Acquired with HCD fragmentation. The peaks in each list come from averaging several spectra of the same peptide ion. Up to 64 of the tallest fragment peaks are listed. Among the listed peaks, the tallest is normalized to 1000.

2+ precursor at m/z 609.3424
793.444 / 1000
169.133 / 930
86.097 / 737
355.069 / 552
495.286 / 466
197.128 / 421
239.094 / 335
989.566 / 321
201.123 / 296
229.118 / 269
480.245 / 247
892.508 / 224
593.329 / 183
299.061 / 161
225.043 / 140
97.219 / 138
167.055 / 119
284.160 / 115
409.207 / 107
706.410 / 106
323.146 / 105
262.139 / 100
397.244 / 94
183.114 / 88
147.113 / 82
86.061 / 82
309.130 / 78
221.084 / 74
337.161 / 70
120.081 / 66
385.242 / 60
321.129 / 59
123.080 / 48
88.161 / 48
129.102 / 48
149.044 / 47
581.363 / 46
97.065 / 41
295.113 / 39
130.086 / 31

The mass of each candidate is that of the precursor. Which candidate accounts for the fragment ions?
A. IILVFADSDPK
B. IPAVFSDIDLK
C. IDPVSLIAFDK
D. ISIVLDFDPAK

IDPVSLIAFDK (C). Match counts for b and y ions: 1 for A, 1 for B, 11 for C and 2 for D.

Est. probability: 99%
Identified fragments: imm L/I (86.097), imm F (120.081), y1-H2O (129.102), y1-NH3 (130.086), y1 (147.113), int. PV-CO (169.133), int. PV (197.128), a2 (201.123), b2 (229.118), y2 (262.139), int. PVS (284.160), int. SLIA (385.242), int. PVSL (397.244), y3 (409.207), y4 (480.245), y9^2+ (495.286), int. PVSLIA (581.363), y5 (593.329), y6 (706.410), y7 (793.444), y8 (892.508), y9 (989.566)